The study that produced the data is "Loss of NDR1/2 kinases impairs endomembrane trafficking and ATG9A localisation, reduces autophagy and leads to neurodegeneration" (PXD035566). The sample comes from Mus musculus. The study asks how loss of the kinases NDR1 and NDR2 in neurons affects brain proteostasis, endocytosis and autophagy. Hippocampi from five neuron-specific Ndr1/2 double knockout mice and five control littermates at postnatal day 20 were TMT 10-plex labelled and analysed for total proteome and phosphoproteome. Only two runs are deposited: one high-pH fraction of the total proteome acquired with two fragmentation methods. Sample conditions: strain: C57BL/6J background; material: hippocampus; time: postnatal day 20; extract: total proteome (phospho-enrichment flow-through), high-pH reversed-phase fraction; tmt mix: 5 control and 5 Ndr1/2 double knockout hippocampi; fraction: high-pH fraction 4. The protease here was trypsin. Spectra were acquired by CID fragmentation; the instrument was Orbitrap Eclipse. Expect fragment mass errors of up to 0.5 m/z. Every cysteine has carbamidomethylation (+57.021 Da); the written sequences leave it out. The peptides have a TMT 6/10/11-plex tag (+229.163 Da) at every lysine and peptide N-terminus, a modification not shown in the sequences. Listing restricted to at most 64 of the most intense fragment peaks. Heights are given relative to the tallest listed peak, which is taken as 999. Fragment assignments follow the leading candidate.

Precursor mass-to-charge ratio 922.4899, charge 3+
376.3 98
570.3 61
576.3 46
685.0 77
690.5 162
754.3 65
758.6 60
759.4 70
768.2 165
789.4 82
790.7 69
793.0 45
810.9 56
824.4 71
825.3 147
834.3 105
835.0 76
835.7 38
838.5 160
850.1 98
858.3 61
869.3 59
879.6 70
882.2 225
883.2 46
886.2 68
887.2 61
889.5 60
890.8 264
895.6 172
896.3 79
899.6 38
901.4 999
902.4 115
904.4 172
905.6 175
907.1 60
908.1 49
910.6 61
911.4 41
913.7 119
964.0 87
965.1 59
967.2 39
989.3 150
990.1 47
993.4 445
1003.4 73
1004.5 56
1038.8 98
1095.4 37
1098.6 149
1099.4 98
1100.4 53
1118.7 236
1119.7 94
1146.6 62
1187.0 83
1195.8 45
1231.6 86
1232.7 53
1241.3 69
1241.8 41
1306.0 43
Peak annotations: 376.3 -> y1, 685.0 -> y10++, 690.5 -> y4, 768.2 -> b11++, 789.4 -> y5, 824.4 -> b12++, 838.5 -> b5, 882.2 -> b13++, 989.3 -> b15++, 1038.8 -> b16++, 1098.6 -> b7, 1099.4 -> b7 isotope, 1118.7 -> y8, 1119.7 -> y8 isotope, 1231.6 -> y9, 1232.7 -> y9 isotope
Rank 1: QVM[+15.9949]YAPYPTTHIDVDVNTVK (confident)
PTMs: oxidation on M3
Explained intensity: 29%
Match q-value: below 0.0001
Protein: Guanine nucleotide exchange factor C9orf72 homolog (C9orf72, Q6DFW0)
Protein positions: 297-316
Protein's organism: Mus musculus
Measured neutral mass: 2764.448 Da
Order taken from the database: Q1-A5, P6-Y7, P8-T10, V14-D15, N17-V19